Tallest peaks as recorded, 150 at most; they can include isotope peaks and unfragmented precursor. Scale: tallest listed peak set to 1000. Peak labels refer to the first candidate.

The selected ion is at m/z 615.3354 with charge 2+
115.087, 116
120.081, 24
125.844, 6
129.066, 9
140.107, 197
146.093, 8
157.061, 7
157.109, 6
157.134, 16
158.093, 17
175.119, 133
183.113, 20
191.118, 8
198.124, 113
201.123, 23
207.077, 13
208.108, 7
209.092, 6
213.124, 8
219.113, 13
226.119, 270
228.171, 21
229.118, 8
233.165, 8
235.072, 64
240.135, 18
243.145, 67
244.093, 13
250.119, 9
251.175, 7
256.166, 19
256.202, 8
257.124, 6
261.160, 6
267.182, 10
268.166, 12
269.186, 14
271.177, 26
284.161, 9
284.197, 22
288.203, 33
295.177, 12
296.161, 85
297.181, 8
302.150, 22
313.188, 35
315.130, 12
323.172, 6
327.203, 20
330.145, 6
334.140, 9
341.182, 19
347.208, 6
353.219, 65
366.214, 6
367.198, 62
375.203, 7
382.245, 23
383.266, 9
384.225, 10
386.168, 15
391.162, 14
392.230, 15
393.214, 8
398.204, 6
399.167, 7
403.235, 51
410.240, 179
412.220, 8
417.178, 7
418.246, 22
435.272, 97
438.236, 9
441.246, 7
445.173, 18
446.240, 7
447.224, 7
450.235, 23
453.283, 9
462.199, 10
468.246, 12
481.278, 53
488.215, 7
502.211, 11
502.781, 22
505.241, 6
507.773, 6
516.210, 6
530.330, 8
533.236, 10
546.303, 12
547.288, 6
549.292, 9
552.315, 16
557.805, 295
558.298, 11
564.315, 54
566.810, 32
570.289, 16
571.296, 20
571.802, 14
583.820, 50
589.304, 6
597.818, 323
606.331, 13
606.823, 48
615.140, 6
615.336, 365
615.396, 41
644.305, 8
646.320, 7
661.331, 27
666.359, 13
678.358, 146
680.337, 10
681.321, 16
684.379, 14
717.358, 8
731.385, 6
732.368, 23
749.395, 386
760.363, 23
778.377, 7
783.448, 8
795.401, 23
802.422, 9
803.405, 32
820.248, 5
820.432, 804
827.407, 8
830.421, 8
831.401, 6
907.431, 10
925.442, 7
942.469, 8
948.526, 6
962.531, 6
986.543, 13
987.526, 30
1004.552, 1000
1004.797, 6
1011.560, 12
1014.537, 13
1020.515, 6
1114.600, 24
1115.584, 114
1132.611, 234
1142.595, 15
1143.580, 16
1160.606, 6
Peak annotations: y1+ +R (175.119) | y2+ +L (288.203) | y3+ +F (435.272) | y4+ +E (564.315) | y5+ +N (678.358) | y6+ +A (749.395) | y6++ (375.203) | y7+ +A (820.432) | y8+ +K(prop) (1004.552) | y8++ (502.781) | y9+ +Q (1132.611) | y9++ (566.810) | b2+ +PQ (226.119) | b3+ +K(prop) (410.240) | b4+ +A (481.278) | b5+ +A (552.315) | b6+ +N (666.359) | b7+ +E (795.401) | b7++ (398.204) | b8+ +F (942.469) | y1-H2O+ (157.109) | y1-NH3+ (158.093) | y2-NH3+ (271.177) | y3-NH3+ (418.246) | y4-H2O+ (546.303) | y4-NH3+ (547.288) | y5-NH3+ (661.331) | y6-H2O+ (731.385) | y6-NH3+ (732.368) | y7-H2O+ (802.422) | y7-NH3+ (803.405) | y8-H2O+ (986.543) | y8-NH3+ (987.526) | y9-H2O+ (1114.600) | y9-NH3+ (1115.584) | y9-H2O++ (557.805) | y9-NH3++ (558.298) | b2-H2O+ (208.108) | b2-NH3+ (209.092) | b3-H2O+ (392.230) | b3-NH3+ (393.214) | b7-NH3+ (778.377) | b8-NH3+ (925.442) | a2+ (198.124) | a3+ (382.245) | a4+ (453.283) | parent-H2O++ (606.331) | parent-NH3++ (606.823) | parent++ (615.336) | int K(prop)A-CO (228.171) | int FL-CO (233.165) | int NE (244.093) | int K(prop)A (256.166) | int AAN (257.124) | int FL (261.160) | int QK(prop) (313.188) | int ANE (315.130) | int K(prop)AA (327.203) | int QK(prop)A (384.225) | int AANE (386.168) | int NEF (391.162) | int K(prop)AAN (441.246) | int ANEF (462.199) | imm(F) (120.081)
Candidates, best first:
* PQK(prop)AANEFLR (90%)
Mods: propionylation on K3
Molecular formula: C55H88N16O16
Precursor error: -0.1 ppm
Bond coverage: 9 of 9
Observed mass: 1228.656 Da
Termini: one end was not made by the enzyme

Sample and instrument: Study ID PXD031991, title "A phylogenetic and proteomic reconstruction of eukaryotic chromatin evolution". Sample conditions: organism: Acanthamoeba castellanii; extract: acid-extracted histones. Proteolysis: trypsin. Setup: Orbitrap Fusion Lumos, HCD.